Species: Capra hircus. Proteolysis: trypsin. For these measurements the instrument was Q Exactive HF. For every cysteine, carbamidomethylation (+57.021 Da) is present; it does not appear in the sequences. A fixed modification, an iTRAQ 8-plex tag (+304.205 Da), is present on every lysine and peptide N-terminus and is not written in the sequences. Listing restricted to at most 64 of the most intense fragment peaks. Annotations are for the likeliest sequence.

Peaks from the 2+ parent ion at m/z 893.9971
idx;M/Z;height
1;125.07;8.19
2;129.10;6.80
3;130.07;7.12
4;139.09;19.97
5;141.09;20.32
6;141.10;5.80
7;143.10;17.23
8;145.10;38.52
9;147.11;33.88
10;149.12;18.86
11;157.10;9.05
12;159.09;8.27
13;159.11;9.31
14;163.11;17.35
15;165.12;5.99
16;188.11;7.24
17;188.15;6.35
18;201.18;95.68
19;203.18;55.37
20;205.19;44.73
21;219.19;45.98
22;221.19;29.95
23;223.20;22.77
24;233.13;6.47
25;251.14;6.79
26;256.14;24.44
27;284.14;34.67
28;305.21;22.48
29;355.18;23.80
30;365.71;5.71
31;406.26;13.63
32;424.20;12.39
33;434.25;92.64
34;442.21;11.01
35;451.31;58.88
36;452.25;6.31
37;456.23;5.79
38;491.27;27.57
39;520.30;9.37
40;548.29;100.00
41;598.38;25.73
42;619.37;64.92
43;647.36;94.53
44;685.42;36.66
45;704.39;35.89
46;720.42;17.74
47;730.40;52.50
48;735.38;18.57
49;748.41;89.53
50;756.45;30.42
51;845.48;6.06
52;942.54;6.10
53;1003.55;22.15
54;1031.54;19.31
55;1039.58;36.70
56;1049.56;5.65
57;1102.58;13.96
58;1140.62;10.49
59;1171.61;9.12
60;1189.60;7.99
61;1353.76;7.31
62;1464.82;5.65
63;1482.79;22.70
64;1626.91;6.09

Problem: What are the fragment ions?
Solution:
y1 451.31
y2 598.38
y3 685.42
y4 756.45
y5 942.54
y6 1039.58
y6^2 520.30
y7 1140.62
y10 1353.76
b1 434.25
b2 491.27
b3 548.29
b4 647.36
b5 748.41
b6 845.48
b7 1031.54
b8 1102.58
b9 1189.60
b5-H2O 730.40
b9-H2O 1171.61
a1 406.26
a4 619.37
a5 720.42
a7 1003.55
internal GV-CO 129.10
internal GV 157.10
internal PW-CO 256.14
internal PW 284.14
internal PWA 355.18
internal PWAS 442.21
Imm-W 159.09
intact tag 305.21

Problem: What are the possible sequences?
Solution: EGGVTPWASFK
Match confidence: near certain, 99%